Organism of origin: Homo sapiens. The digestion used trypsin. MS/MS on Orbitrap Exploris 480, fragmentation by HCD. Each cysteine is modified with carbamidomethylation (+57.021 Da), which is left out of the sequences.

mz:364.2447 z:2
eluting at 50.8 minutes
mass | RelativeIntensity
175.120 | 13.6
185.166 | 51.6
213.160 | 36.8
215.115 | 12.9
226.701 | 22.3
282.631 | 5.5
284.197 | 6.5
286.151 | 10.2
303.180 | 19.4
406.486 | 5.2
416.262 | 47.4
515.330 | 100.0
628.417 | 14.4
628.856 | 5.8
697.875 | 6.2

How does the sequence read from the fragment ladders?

The precursor appears at m/z 364.2447 with charge 2+; its neutral mass is 726.475 Da.

y ladder (C-terminus first), start = water + proton (19.018):
y1 175.120: +156.102 = R
y(n) 303.180: +128.060 = a gap (could be Q, or A + G, in either order)
y(n) 416.262: +113.082 = L/I
y(n) 515.330: +99.068 = V
y(n) 628.417: +113.087 = L/I
Whole peptide (MH+) minus the last y ion: 99.07 = V

The steps fix VLVL[128.060]R, where a mass stands for residues that they leave open. Read L as L or I.

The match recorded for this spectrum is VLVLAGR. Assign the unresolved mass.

128.060 Da is AG, whose residues add up to 128.059.
Calculated mass 726.475 Da; observed 726.475 Da.

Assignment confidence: confident
Fragment annotation:
175.120	y1
303.180	y3
416.262	y4
515.330	y5
628.417	y6
213.160	b2
215.115	y2-17
286.151	y3-17
185.166	a2
284.197	int(VLA)